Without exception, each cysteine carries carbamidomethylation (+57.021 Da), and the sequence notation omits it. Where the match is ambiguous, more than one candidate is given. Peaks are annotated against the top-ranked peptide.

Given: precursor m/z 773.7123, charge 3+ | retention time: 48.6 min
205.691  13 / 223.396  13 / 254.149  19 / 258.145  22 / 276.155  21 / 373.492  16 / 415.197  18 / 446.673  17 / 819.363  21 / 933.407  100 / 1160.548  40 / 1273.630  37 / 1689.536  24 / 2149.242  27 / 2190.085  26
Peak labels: y2 +EK at 276.16; y9 at 1160.55; y10 +I at 1273.63; b3 +REE at 415.20; b6 +EFQ at 819.36; b7 +N at 933.41; y2-H2O at 258.15
Putative IDs:
  REEEFQNIIEENRLNEEK: 90%
Modified residues: none | Formula: C97H155N29O37 | Theoretical neutral mass: 2318.1139 Da | Backbone bonds with an ion: 6 of 17 | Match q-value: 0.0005

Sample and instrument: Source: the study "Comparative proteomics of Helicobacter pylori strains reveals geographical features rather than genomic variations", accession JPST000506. The protease used was trypsin.